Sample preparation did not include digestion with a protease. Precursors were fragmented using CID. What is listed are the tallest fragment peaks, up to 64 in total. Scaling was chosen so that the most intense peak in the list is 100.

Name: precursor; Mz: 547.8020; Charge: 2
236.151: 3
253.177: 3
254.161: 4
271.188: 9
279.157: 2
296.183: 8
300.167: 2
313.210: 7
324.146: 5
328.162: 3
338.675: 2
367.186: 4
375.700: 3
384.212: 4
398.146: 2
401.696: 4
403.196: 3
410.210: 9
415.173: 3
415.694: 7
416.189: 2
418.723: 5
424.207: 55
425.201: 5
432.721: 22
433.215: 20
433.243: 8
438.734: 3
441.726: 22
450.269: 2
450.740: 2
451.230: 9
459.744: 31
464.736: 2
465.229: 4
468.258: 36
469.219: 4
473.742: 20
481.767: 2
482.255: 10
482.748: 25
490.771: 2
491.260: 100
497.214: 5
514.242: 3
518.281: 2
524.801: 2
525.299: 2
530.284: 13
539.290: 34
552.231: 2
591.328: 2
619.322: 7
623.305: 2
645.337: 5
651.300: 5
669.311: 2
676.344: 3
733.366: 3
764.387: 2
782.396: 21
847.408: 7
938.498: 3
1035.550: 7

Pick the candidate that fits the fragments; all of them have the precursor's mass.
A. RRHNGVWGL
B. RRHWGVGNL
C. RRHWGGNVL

RRHWGGNVL, option C. Ion matches (b and y): 6 for A, 6 for B and 8 for C.

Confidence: very strong
Peak assignments:
| m/z | ion |
|---|---|
| 296.183 | b2-NH3 |
| 313.210 | b2 |
| 328.162 | internal GGNV |
| 338.675 | b5-NH3++ |
| 367.186 | b6-NH3++ |
| 375.700 | b6++ |
| 415.173 | internal WGGN |
| 424.207 | b7-NH3++ |
| 432.721 | b7++ |
| 433.243 | b3-NH3 |
| 450.269 | b3 |
| 473.742 | b8-NH3++ |
| 482.255 | b8++ |
| 539.290 | precursor-NH3++ |
| 619.322 | b4-NH3 |
| 645.337 | y6 |
| 676.344 | b5-NH3 |
| 733.366 | b6-NH3 |
| 782.396 | y7 |
| 847.408 | b7-NH3 |
| 938.498 | y8 |